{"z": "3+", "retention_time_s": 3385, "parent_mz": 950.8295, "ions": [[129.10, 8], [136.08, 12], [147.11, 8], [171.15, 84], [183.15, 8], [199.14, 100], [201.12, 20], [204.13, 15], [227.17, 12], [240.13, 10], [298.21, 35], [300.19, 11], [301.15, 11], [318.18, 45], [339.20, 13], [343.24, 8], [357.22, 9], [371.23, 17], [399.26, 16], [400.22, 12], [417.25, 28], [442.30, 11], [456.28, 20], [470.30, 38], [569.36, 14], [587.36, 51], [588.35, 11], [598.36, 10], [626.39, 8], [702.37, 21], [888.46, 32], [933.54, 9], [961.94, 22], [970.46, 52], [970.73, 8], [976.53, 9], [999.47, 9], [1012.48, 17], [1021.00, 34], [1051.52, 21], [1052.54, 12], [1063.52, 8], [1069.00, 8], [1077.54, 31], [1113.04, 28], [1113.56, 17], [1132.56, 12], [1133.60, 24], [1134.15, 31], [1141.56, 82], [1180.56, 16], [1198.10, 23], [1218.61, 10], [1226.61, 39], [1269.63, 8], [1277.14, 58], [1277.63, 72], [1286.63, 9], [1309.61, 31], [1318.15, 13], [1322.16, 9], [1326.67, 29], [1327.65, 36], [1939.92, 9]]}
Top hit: VVVTGLGALTPIGNNIEEYWDGLVNGK, carrying a sodium ion in place of a proton (+21.982 Da) at an undetermined site
Probability correct: 0.90
From protein: 3-oxoacyl-[acyl-carrier-protein] synthase 2 (Celly_1253, F0RGQ2)
Residues: 6-32
Observed mass: 2849.467 Da
What each peak is: {"199.14": "b2", "171.15": "a2", "1141.56": "y21++", "1277.14": "y24++", "970.46": "y17++", "587.36": "y6", "318.18": "y3", "1226.61": "y23++", "298.21": "b3", "1021.00": "y18++", "888.46": "y8", "1077.54": "y19++", "1326.67": "y25++", "1113.04": "y20++", "417.25": "y4", "1198.10": "y22++", "961.94": "y17-NH3++", "1051.52": "y9", "702.37": "y7", "456.28": "b5", "201.12": "int VT", "371.23": "int VTGL", "1012.48": "y18-NH3++", "399.26": "b4", "1180.56": "y10", "204.13": "y2", "569.36": "b6", "1318.15": "y25-NH3++", "1132.56": "y21-H2O++", "136.08": "Y immonium", "400.22": "y4-NH3", "300.19": "int VVT", "301.15": "y3-NH3", "1939.92": "y17", "357.22": "int VVTG", "129.10": "y1-H2O", "626.39": "b7", "147.11": "y1"}

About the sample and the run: Species listed for the study: Cellulophaga lytica and Pseudosulfitobacter pseudonitzschiae. Recorded for this sample: material: cells from agar colonies; medium: RMAR agar (1.2% agar). Protease for the digest: trypsin. Instrument: Orbitrap Exploris 480; fragmentation: HCD.